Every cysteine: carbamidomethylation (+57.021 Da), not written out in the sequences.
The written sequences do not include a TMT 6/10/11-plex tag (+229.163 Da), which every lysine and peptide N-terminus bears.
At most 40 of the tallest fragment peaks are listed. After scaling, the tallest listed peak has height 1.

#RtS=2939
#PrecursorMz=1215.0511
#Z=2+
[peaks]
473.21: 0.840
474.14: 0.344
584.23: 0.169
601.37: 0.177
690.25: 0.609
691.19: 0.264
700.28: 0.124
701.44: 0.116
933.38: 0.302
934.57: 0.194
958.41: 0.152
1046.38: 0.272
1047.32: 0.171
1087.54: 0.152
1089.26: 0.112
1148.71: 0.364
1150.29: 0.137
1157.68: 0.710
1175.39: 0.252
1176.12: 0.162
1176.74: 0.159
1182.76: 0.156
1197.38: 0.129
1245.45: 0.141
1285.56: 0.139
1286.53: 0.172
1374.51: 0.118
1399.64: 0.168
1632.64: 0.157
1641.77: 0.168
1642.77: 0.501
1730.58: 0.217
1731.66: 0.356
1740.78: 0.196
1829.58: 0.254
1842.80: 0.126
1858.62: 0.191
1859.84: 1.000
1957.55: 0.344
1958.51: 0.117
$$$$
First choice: SEEDNEIES(+79.97)EEEVQPK (confident)
Calculated mass: 2428.0936 Da
Precursor error: -2.5 ppm
Matched intensity: 45%
From protein: DNA mismatch repair protein Msh6 (MSH6, P52701)
Location: 219-234
Protein's organism: Homo sapiens
Precursor neutral mass: 2428.088 Da
Ions assigned: {"473.21": "y2", "474.14": "y2 isotope", "584.23": "y3-NH3", "601.37": "y3", "690.25": "b4", "691.19": "b4 isotope", "700.28": "y4", "933.38": "b6", "934.57": "b6 isotope", "958.41": "y6", "1046.38": "b7", "1047.32": "b7 isotope", "1087.54": "y7", "1175.39": "b8", "1285.56": "y9-H3PO4", "1641.77": "y12-H3PO4", "1730.58": "b13-H3PO4", "1858.62": "b14-H3PO4"}

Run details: The sample analysed here came from Homo sapiens. Experimental condition: strain: HEK293T; material: cells; extract: phosphopeptide enrichment (Fe-NTA); fraction: 1. The protein sample was treated with trypsin for digestion. Setup: Orbitrap Fusion Lumos, CID. Expect fragment mass errors of up to 0.5 m/z.